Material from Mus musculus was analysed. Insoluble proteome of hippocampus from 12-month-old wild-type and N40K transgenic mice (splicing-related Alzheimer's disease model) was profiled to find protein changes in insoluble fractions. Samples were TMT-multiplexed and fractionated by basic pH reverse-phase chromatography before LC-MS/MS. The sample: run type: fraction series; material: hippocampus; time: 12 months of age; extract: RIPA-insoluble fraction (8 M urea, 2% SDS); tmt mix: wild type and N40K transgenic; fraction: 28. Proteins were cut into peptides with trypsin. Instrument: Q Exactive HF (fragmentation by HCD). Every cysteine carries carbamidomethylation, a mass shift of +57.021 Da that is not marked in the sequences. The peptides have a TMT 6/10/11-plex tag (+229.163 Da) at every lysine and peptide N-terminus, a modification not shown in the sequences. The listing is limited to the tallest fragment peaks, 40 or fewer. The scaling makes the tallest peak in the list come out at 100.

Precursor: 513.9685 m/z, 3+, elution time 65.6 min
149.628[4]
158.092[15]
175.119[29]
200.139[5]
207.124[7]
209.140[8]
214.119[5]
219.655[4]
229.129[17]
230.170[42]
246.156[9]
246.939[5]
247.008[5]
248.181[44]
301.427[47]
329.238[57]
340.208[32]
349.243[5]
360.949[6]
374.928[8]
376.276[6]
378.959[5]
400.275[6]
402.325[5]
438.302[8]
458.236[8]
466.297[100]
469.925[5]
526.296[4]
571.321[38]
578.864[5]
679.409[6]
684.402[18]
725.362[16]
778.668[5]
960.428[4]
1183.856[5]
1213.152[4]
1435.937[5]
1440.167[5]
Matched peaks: 158.09 = y1-NH3+, 175.12 = y1+, 214.12 = internal VN, 229.13 = y2-NH3+, 230.17 = tag ion, 246.16 = y2+, 329.24 = b1+, 340.21 = b4++, 438.30 = a2+, 458.24 = y4-CH4SO+, 466.30 = b2+, 571.32 = y5-CH4SO+, 679.41 = b4+, 684.40 = y6-CH4SO+
Best candidate: VHVNLLLM[+15.9949]EAR [98%]
Molecular formula: C65[13C]4H119N18[15N]O18S; Theoretical neutral mass: 1538.8806 Da; Mass error: +2.0 ppm; Intensity explained: 62%; Backbone bonds with an ion: 5 of 10; Source protein: Sestrin-3 (Sesn3, Q9CYP7); Precursor neutral mass: 1538.884 Da